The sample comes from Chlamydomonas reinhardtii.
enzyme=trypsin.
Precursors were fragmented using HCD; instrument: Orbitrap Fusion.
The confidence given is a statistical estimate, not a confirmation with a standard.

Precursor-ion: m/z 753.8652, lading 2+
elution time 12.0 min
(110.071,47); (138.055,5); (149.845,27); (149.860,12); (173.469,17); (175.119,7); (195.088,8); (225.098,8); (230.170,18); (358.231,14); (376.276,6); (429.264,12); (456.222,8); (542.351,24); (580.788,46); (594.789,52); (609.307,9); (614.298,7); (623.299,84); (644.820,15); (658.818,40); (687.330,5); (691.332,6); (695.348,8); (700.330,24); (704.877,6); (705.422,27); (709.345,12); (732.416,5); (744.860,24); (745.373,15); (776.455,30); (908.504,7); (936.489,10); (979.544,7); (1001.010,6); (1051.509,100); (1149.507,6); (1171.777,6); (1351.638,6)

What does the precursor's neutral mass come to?
That works out to 1505.716 Da: (m/z − 1.00728) × 2.

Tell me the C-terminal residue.
That is alanine (A).

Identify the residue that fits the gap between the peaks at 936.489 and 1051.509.
A difference of 115.020 is observed; it matches aspartate (D), residue mass 115.027.

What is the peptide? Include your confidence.
(tmt)-QALYAC(cam)DHGATA
Est. probability: 99%
Could also be: none

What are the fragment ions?
mz,ion
1051.51,b7
623.30,b9++
594.79,b8++
110.07,immonium H
658.82,b10++
776.46,b5
705.42,b4
744.86,precursor-H2O++
700.33,b11-H2O++
542.35,b3
230.17,cleaved tag
358.23,b1
429.26,b2
709.35,b11++
936.49,b6
195.09,internal HG
456.22,y5
614.30,b9-H2O++
1149.51,y11

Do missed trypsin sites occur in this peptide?
None.

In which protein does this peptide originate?
Phosphatase PP2A regulatory subunit A/Splicing factor 3B subunit 1-like HEAT repeat domain-containing protein (CHLRE_11g477300v5, A0A2K3D8G0), residues 574 to 585.